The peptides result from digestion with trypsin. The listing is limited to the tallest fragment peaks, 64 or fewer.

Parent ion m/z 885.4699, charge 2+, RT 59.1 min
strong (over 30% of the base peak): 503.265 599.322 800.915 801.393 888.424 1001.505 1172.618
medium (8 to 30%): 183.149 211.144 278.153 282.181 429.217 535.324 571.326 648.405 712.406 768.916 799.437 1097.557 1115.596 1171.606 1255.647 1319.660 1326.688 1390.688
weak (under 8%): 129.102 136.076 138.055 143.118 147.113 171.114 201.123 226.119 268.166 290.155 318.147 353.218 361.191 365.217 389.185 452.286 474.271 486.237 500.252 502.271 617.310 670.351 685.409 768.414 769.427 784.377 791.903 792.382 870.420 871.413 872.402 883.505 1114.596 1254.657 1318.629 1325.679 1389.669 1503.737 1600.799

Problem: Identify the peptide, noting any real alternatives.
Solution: AVPLAM(+15.99)GLISPSNPQMK (high, 99%)

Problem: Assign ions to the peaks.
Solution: y_1 at 147.11 | y_2 at 278.15 | y_4 at 503.27 | y_5 at 617.31 | y_7 at 801.39 | y_8 at 888.42 | y_9 at 1001.51 | y_10 at 1114.60 | y_11 at 1171.61 | y_12 at 1318.63 | y_13 at 1389.67 | b_2 at 171.11 | b_3 at 268.17 | b_5 at 452.29 | b_6 at 599.32 | b_8 at 769.43 | y_1-18 at 129.10 | y_3-17 at 389.19 | y_4-17 at 486.24 | y_7-17 at 784.38 | y_8-18 at 870.42 | y_10-17 at 1097.56 | y_12-64 at 1254.66 | y_13-64 at 1325.68 | y_15-17(2+) at 791.90 | b_6-64 at 535.32 | a_2 at 143.12 | a_6 at 571.33 | int. PL-28 at 183.15 | int. IS at 201.12 | int. PL at 211.14 | int. PQ at 226.12 | int. PLA at 282.18 | int. M(+15.99)GL at 318.15 | int. PLAM(+15.99) at 429.22

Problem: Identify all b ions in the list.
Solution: b2, b3, b5, b6 and b8.

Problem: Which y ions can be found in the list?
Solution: y1, y2, y4, y5, y7, y8, y9, y10, y11, y12 and y13.

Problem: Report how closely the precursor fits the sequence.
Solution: Computed m/z 885.4681, giving +2.1 ppm error.